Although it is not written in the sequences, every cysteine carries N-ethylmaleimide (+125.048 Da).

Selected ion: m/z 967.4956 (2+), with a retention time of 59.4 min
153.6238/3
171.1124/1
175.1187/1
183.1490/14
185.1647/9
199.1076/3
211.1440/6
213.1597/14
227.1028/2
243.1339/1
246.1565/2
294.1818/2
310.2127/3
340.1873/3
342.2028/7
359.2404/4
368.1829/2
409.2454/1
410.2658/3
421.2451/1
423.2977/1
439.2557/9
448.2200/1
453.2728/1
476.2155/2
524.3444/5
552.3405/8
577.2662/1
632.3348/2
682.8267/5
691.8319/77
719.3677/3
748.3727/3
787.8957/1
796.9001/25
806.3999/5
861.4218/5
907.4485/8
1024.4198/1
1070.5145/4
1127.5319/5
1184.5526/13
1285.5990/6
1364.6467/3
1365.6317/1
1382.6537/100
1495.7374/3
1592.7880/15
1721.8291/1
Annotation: y1 +R at 175.1187; y2 +A at 246.1565; y3 +I at 359.2404; y6 +SAD at 632.3348; y7 +S at 719.3677; y8 +S at 806.3999; y9 +T at 907.4485; y10 +Y at 1070.5145; y11 +G at 1127.5319; y12 +G at 1184.5526; y13 +T at 1285.5990; y14 +P at 1382.6537; y14(2+) at 691.8319; y15 +I at 1495.7374; y15(2+) at 748.3727; y16 +P at 1592.7880; y16(2+) at 796.9001; y17 +E at 1721.8291; y17(2+) at 861.4218; b2 +VL at 213.1597; b3 +E at 342.2028; b4 +P at 439.2557; b5 +I at 552.3405; y14-18 at 1364.6467; y14-17 at 1365.6317; y14-18(2+) at 682.8267; y16-18(2+) at 787.8957; b4-18 at 421.2451; a2 at 185.1647; a5 at 524.3444; internal PT-28 at 171.1124; internal PI-28 at 183.1490; internal PT at 199.1076; internal PI at 211.1440; internal EP at 227.1028; internal LE at 243.1339; internal LEP at 340.1873; internal PIPT at 409.2454; internal LEPI at 453.2728; internal PTGGY at 476.2155
Candidates, best first: {"VLEPIPTGGYTSSSADIAR": "99%"}
Molecular formula: C84H136N22O30
Calculated monoisotopic mass: 1932.9793 Da
Precursor error: -1.4 ppm
Backbone bonds with an ion: 15 of 18

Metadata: Species in the dataset: Yarrowia lipolytica and Rhodotorula toruloides. The enzyme used for digestion was trypsin. Peptides were fragmented with HCD.